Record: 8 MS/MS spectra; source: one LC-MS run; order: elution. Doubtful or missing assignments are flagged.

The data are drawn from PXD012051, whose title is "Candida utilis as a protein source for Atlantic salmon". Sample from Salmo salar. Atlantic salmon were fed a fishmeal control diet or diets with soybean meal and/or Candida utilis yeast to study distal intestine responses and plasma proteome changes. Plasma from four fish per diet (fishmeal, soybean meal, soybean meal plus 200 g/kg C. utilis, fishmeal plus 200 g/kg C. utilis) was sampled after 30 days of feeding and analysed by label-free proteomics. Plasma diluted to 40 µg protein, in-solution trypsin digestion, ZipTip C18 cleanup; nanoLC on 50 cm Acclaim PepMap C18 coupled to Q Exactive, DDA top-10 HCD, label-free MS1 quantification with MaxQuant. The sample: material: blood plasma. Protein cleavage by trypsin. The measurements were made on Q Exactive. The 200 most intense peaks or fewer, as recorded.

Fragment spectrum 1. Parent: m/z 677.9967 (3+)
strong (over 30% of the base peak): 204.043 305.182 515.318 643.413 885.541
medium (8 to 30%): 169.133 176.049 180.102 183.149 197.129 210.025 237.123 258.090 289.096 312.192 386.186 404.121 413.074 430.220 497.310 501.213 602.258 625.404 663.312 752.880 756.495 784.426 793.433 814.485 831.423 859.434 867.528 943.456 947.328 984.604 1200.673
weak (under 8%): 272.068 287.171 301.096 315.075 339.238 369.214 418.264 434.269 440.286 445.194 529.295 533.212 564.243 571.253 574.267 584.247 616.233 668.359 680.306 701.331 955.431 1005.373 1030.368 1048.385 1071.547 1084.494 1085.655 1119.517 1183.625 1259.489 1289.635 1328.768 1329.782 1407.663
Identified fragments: {"305.18": "y3", "418.26": "y4", "515.32": "y5", "643.41": "y6", "756.50": "y7", "885.54": "y8", "984.60": "y9", "1085.66": "y10", "1200.67": "y11", "1328.77": "y12", "793.43": "y14++", "529.30": "y14+++", "204.04": "b1", "947.33": "b7", "1048.39": "b8", "287.17": "y3-H2O", "497.31": "y5-H2O", "625.40": "y6-H2O", "867.53": "y8-H2O", "434.27": "y8-H2O++", "784.43": "y14-H2O++", "315.08": "b2-NH3", "1030.37": "b8-H2O", "176.05": "a1", "258.09": "int(PC[+57.0215])", "312.19": "int(PIT)", "339.24": "int(IKP)", "369.21": "int(PITG)", "386.19": "int(PC[+57.0215]K)", "440.29": "int(KPIT)", "445.19": "int(DTVE)", "501.21": "int(DPC[+57.0215]K)", "602.26": "int(PC[+57.0215]KDT)", "701.33": "int(PC[+57.0215]KDTV)", "1329.78": "y12 M+1"}
Putative peptide: [+43.0058]-C[+57.0215]QDPC[+57.0215]KDTVEIKPITGK (prob. 0.55)

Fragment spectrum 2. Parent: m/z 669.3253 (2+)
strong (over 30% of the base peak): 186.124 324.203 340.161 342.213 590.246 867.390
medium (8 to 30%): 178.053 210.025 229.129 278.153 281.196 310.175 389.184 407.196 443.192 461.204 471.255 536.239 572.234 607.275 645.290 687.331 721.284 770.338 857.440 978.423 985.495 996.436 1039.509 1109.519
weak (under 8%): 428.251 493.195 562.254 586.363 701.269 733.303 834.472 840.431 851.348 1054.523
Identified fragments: {"278.15": "y2", "407.20": "y3", "536.24": "y4", "607.28": "y5", "770.34": "y6", "867.39": "y7", "996.44": "y8", "1109.52": "y9", "229.13": "b2", "342.21": "b3", "471.26": "b4", "389.18": "y3-H2O", "590.25": "y5-NH3", "978.42": "y8-H2O", "324.20": "b3-H2O", "461.20": "int(EPYA)", "493.20": "int(YAEE)", "721.28": "int(PYAEEM)"}
Putative peptide: [+43.0058]-GKLEPYAEEMK (prob. 0.80) or GK[+43.0058]LEPYAEEMK (prob. 0.05)

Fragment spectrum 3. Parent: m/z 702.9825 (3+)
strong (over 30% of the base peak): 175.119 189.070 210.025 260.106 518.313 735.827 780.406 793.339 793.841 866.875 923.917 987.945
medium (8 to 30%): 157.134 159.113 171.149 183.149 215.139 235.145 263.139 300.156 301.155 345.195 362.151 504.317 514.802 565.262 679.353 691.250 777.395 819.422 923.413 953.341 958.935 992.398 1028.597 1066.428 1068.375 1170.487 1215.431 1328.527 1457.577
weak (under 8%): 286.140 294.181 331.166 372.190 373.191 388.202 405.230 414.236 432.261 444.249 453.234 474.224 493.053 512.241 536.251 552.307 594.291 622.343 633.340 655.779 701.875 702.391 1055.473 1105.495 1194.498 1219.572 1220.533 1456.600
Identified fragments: {"175.12": "y1", "405.23": "y3", "518.31": "y4", "633.34": "y5", "780.41": "y6", "1055.47": "y8", "1170.49": "y9", "735.83": "y12++", "793.34": "y13++", "866.88": "y14++", "923.41": "y15++", "958.94": "y16++", "189.07": "b2", "260.11": "b3", "373.19": "b4", "388.20": "y3-NH3", "345.20": "a4", "793.84": "y13++ M+1", "923.92": "y15++ M+1"}
Putative peptide: MGALFDSGRDC[+57.0215]DFDIMVR isolated at M+2 (prob. 0.99)
Cleavages seen: 12 of 17
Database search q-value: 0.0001

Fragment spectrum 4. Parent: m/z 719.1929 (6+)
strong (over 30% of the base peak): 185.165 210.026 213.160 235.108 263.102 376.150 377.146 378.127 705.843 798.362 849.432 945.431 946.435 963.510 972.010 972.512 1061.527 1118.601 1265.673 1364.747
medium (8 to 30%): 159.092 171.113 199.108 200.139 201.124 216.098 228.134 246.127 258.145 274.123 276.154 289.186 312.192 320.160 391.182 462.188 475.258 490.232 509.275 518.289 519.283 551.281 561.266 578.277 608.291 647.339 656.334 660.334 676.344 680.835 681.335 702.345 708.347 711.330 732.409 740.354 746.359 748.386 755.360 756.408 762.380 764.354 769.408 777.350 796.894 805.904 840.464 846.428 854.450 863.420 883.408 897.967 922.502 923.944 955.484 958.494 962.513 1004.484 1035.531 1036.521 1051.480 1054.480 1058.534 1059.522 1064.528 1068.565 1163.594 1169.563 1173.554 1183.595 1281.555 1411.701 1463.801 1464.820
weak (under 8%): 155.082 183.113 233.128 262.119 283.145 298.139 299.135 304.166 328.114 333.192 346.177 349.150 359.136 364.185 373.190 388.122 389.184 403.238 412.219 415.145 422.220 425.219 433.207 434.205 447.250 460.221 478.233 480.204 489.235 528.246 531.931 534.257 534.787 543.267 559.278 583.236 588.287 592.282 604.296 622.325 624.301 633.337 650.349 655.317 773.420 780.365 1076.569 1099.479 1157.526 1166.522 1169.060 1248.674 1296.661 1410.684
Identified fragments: {"276.15": "y2", "391.18": "y3", "519.28": "y4", "656.33": "y5", "769.41": "y6", "840.46": "y7", "1068.57": "y9", "534.79": "y9++", "1183.60": "y10", "1296.66": "y11", "1411.70": "y12", "854.45": "y15++", "897.97": "y16++", "955.48": "y17++", "1061.53": "y19++", "1169.06": "y21++", "1059.52": "y28+++", "199.11": "b2", "312.19": "b3", "475.26": "b4", "622.33": "b5", "1035.53": "b9", "1410.68": "b12", "705.84": "b12++", "762.38": "b13++", "805.90": "b14++", "258.15": "y2-H2O", "320.16": "y5-NH3++", "412.22": "y7-NH3++", "1004.48": "y18-NH3++", "732.41": "b6-H2O", "509.28": "b9-H2O++", "796.89": "b14-H2O++", "846.43": "b15-H2O++", "171.11": "a2", "328.11": "int(PDD)", "346.18": "int(YVT-H2O)", "364.19": "int(YVT)", "376.15": "int(PYD)", "415.15": "int(PDDS)", "478.23": "int(YVTN)", "489.24": "int(PYDI)", "583.24": "int(PDDSPA)", "1169.56": "y21++ M+1"}
Putative peptide: TPLYFKPGMPYDISVYVTNPDDSPAKDIDVEALHKDEK isolated at M+2 (prob. 0.95)
Cleavages seen: 24 of 37
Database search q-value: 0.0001

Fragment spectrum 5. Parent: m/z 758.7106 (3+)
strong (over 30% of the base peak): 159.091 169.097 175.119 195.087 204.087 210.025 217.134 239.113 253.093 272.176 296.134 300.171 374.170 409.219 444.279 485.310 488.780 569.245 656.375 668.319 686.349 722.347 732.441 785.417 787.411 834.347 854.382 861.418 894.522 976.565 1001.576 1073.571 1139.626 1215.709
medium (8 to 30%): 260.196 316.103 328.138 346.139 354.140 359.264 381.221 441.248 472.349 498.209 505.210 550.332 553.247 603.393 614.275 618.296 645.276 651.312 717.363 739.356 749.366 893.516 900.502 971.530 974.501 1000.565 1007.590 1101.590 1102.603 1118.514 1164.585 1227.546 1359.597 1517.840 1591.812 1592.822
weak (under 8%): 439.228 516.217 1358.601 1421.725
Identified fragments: {"485.31": "y5", "656.38": "y7", "787.41": "y8", "900.50": "y9", "971.53": "y10", "1139.63": "y12", "328.14": "b2", "516.22": "b4", "834.35": "b7", "498.21": "b4-H2O", "645.28": "b5-H2O"}
Putative peptide: [+43.0058]-HFSTFGNLSTPAAIMGNPAVAK (prob. 0.40)

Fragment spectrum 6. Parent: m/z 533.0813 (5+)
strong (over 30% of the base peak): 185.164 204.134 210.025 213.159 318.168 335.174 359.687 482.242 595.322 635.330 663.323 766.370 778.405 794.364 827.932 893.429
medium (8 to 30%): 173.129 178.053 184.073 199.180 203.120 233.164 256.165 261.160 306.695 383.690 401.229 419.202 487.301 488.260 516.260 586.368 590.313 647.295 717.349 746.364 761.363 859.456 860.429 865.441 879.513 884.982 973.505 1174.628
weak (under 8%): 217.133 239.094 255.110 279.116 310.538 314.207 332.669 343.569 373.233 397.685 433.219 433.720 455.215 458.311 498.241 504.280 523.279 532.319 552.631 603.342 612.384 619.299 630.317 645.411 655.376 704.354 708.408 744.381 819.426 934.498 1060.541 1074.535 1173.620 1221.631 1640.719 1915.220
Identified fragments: {"204.13": "y2", "335.17": "y3", "482.24": "y4", "595.32": "y5", "708.41": "y6", "778.41": "y13++", "827.93": "y14++", "419.20": "b3", "516.26": "b4", "663.32": "b5", "794.36": "b6", "397.69": "b6++", "893.43": "b7", "504.28": "y9-NH3++", "819.43": "y14-NH3++", "498.24": "b4-H2O", "488.26": "a4", "635.33": "a5", "766.37": "a6", "865.44": "a7", "185.16": "int(VI-CO)", "213.16": "int(VI)", "233.16": "int(LF-CO)", "261.16": "int(LF)", "279.12": "int(FM)", "314.21": "int(SIL)", "401.23": "int(RPF)"}
Putative peptide: FDRPFMVIVMDRETKSILFMGK isolated at M+1 (prob. 0.99)
Cleavages seen: 12 of 21
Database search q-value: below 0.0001

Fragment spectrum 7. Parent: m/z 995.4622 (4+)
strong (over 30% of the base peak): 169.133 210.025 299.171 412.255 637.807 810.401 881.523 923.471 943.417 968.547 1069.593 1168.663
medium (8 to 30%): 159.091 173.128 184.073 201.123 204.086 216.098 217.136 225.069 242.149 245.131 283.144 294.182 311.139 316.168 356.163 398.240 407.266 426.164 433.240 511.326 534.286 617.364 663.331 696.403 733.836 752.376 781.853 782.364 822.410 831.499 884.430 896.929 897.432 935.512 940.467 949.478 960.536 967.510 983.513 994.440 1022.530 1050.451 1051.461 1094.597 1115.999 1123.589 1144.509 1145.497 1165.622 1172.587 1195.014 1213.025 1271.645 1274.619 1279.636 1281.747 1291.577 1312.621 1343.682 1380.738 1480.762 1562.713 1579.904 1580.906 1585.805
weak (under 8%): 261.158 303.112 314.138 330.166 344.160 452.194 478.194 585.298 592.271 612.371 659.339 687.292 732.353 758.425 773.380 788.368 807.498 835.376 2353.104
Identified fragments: {"433.24": "y4", "534.29": "y5", "663.33": "y6", "810.40": "y7", "923.47": "y8", "1279.64": "y12", "1050.45": "b20++", "1116.00": "b21++", "1144.51": "b22++", "201.12": "y2-NH3", "159.09": "Imm-W"}
Putative peptide: IWDTIEKHDTGC[+57.0215]TAGGGADNMGVFYDAGLLFETNTAK isolated at M+3 (prob. 0.90)
Cleavages seen: 9 of 36
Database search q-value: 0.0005

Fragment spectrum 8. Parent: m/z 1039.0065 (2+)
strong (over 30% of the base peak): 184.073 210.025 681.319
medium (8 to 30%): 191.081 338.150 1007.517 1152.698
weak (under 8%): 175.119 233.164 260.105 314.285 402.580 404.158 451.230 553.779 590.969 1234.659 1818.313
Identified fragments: {"175.12": "y1", "681.32": "y5", "1007.52": "y8", "191.08": "b1", "338.15": "b2", "451.23": "b3"}
Putative peptide: [+43.0058]-FFIDNYNIVQVPMMFR (prob. 0.40)